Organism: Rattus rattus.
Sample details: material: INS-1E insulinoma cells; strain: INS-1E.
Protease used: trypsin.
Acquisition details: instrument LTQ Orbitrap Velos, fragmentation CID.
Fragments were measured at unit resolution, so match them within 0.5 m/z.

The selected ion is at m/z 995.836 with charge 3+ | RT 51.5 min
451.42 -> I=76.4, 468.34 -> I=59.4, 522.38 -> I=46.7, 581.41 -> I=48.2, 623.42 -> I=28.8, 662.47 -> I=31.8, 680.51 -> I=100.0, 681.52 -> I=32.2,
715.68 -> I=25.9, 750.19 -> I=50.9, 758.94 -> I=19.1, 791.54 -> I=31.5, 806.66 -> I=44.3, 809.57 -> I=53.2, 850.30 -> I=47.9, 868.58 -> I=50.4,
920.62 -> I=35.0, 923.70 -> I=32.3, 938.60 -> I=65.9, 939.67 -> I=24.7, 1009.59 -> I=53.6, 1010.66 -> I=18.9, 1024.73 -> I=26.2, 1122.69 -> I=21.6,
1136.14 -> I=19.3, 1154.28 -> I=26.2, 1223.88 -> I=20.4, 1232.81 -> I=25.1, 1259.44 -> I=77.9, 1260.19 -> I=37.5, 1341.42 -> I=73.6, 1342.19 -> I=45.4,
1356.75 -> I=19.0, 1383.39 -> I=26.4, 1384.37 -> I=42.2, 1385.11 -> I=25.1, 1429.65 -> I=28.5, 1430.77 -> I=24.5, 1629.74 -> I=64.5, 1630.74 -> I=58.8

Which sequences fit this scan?
1. [+304.2054]-YIGTEGGGM[+15.9949]DQSISFLAEEGTAK[+304.2054] (high, 99%)

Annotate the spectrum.
451.42	y1
468.34	b1
522.38	y2
581.41	b2
623.42	y3
680.51	y4
681.52	y4 13C
715.68	b11 2+
750.19	b12-H2O 2+
758.94	b12 2+
791.54	y5-H2O
806.66	b13-H2O 2+
809.57	y5
868.58	b5
923.70	b15-H2O 2+
938.60	y6
939.67	y6 13C
1009.59	y7
1010.66	y7 13C
1024.73	b17 2+
1122.69	y8
1223.88	b21-H2O 2+
1232.81	b21 2+
1259.44	y22 2+ or b22-H2O 2+
1356.75	y10
1429.65	b11
1430.77	b11 13C
1629.74	b13
1630.74	b13 13C

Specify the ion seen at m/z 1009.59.
The ion observed at m/z 1009.59 is y7. It represents the last 7 residues (AEEGTAK), charge 1+.

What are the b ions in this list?
b1, b2, b5, b11, b12, b13, b17 and b21.

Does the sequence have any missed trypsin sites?
Missed cleavages: none.

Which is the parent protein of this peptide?
N-acetylgalactosamine kinase (Galk2, Q5XIG6, Rattus norvegicus), residues 181 to 203.